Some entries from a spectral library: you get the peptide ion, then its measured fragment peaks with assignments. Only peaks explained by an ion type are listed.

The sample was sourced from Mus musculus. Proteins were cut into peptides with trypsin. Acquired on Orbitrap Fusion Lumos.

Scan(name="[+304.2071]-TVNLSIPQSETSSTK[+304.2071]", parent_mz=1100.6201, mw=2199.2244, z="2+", masses=np.array([226.118,305.214,406.262,442.193,451.319,477.334,487.318,505.330,552.366,619.372,639.398,704.462,726.431,732.456,791.497,801.477,819.489,827.478,904.575,914.562,932.572,938.504,956.523,1043.552,1157.686,1171.610,1250.653,1268.663,1468.778]), heights=np.array([77,158,445,71,325,55,51,274,210,467,207,150,222,503,100,461,887,190,150,383,406,54,80,151,57,57,96,999,76]), assignment=["int PQ","tag ion","b1","int PQSE","y1","a2","b2-H2O","b2","y2","b3","y3","a4","y4","b4","a5","b5-H2O","b5","y5","a6","b6-H2O","b6","y6-H2O","y6","y7","b8","y8","y9-H2O","y9","y11"])
Chance of being right: 99%

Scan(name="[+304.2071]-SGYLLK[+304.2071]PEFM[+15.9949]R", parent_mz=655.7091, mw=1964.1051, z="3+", masses=np.array([120.080,136.075,175.119,305.214,392.246,405.224,449.267,584.335,612.331,631.321,695.318,725.415,838.497,1063.623,1176.706,1242.810,1270.801,1496.895,1509.873]), heights=np.array([713,180,846,885,250,297,167,175,495,979,240,439,303,196,205,251,999,282,120]), assignment=["immonium F","immonium Y","y1","tag ion","b1","y3-CH4SO","b2","a3","b3","y5-CH4SO","y5","b4","b5","y6-CH4SO","y7-CH4SO","a6","b6","b8","y10-CH4SO"])
Chance of being right: 99%

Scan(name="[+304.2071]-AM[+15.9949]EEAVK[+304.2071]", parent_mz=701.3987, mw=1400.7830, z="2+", masses=np.array([305.214,348.256,376.251,451.320,459.289,523.289,550.388,588.332,621.425,652.329,692.883,717.373,750.468,781.373,788.410,852.408,879.510,887.480,951.482,962.547]), heights=np.array([557,173,534,999,115,77,242,187,321,93,130,279,270,188,466,223,130,513,259,271]), assignment=["tag ion","a1","b1","y1","b2-CH4SO","b2","y2","b3-CH4SO","y3","b3","precursor-NH3^2","b4-CH4SO","y4","b4","b5-CH4SO","b5","y5","b6-CH4SO","b6","y6-CH4SO"])
Chance of being right: 99%